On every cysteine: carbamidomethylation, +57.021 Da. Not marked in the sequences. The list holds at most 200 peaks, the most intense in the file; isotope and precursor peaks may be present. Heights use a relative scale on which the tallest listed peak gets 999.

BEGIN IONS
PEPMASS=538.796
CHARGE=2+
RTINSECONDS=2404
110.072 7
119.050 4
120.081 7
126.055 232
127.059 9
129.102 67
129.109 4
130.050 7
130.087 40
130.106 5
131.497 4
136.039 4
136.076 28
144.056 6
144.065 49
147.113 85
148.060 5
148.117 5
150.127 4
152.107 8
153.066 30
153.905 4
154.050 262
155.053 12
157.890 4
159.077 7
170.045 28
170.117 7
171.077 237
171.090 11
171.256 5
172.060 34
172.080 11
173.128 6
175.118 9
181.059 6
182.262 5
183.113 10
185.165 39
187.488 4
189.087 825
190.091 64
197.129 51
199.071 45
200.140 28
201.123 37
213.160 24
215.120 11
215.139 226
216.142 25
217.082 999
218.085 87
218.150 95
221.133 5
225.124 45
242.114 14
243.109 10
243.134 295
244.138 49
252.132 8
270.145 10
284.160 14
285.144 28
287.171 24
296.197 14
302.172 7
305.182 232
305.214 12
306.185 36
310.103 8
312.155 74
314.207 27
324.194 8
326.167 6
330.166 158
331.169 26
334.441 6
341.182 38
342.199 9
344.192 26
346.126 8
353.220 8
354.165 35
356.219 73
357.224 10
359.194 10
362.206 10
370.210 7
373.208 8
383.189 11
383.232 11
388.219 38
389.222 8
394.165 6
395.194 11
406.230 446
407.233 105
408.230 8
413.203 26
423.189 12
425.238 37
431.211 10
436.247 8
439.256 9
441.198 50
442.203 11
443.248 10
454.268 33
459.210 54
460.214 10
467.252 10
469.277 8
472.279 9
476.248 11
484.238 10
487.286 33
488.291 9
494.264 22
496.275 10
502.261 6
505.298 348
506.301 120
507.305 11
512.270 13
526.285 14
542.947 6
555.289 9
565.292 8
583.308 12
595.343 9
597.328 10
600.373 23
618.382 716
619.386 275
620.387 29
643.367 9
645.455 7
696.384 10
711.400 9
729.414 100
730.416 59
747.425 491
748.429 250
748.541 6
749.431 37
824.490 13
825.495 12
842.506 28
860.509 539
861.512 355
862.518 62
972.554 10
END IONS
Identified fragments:
  147.11 y1
  218.15 y2
  305.18 y3
  406.23 y4
  505.30 y5
  618.38 y6
  747.43 y7
  860.51 y8
  217.08 b2
  330.17 b3
  459.21 b4
  129.10 y1-H2O
  130.09 y1-NH3
  200.14 y2-H2O
  201.12 y2-NH3
  287.17 y3-H2O
  388.22 y4-H2O
  487.29 y5-H2O
  600.37 y6-H2O
  729.41 y7-H2O
  842.51 y8-H2O
  199.07 b2-H2O
  312.16 b3-H2O
  441.20 b4-H2O
  189.09 a2
  302.17 a3
  431.21 a4
  159.08 SA internal
  185.17 LV-CO internal
  213.16 LV internal
  215.14 EL-CO internal
  225.12 EL-H2O internal
  243.13 EL internal
  296.20 LVT-H2O internal
  314.21 LVT internal
  324.19 ELV-H2O internal
  342.20 ELV internal
  356.22 LEL internal
  359.19 VTSA internal
  443.25 ELVT internal
  148.12 y1 isotope
  190.09 a2 isotope
  216.14 EL-CO internal isotope
  218.09 b2 isotope
  244.14 EL internal isotope
  306.19 y3 isotope
  331.17 b3 isotope
  357.22 LEL internal isotope
  389.22 y4-H2O isotope
  407.23 y4 isotope
  442.20 b4-H2O isotope
  460.21 b4 isotope
  488.29 y5-H2O isotope
  506.30 y5 isotope
  507.31 y5 2nd isotope
  619.39 y6 isotope
  620.39 y6 2nd isotope
  730.42 y7-H2O isotope
  748.43 y7 isotope
  749.43 y7 2nd isotope
  861.51 y8 isotope
  862.52 y8 2nd isotope
Likeliest peptide: SELELVTSAK [99%]
PTMs: none
Elemental formula: C46H81N11O18
Calculated monoisotopic mass: 1075.5761 Da
Explained intensity: 82%
Protein: Dipeptidase 2 (DPEP2, Q9H4A9)
Protein positions: 164-173
Protein's organism: Homo sapiens
Measured neutral mass: 1075.577 Da
Residues whose order the peaks leave open: S1-E2

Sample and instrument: The specimen is from Homo sapiens. Spectra were acquired by HCD fragmentation.